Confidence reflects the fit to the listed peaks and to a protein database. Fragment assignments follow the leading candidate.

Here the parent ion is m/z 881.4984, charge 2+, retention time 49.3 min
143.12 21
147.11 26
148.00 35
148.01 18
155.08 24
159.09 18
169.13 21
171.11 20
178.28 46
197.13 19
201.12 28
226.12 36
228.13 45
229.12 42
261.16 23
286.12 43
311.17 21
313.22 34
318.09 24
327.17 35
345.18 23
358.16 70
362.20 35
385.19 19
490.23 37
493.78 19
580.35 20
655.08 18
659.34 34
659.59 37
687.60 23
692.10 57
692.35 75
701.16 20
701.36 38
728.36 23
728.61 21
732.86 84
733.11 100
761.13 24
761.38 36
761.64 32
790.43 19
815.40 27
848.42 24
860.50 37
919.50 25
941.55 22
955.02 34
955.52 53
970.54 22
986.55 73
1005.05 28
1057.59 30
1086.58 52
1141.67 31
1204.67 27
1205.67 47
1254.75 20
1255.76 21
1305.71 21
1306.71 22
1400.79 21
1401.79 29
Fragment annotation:
147.11,y1
261.16,y2
362.20,y3
941.55,y8
1141.67,y10
1254.75,y11
345.18,b3
1204.67,b10
1400.79,b12
226.12,b2-H2O
327.17,b3-H2O
490.23,b4-H2O
1255.76,y11 isotope
1401.79,b12 isotope
Call: [Carbamyl]-SLTYLSILRNPVTNK
Chance of being right: 85%
Backbone bonds with an ion: 8 of 14; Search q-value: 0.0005; Neutral mass: 1760.982 Da

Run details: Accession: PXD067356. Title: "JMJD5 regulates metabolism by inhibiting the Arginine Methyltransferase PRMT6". Species listed for the study: Homo sapiens and Mus musculus. Recorded for this sample: genotype: JMJD5 catalytically dead mutant. Enzyme: trypsin. Acquired on Orbitrap Fusion Lumos with HCD.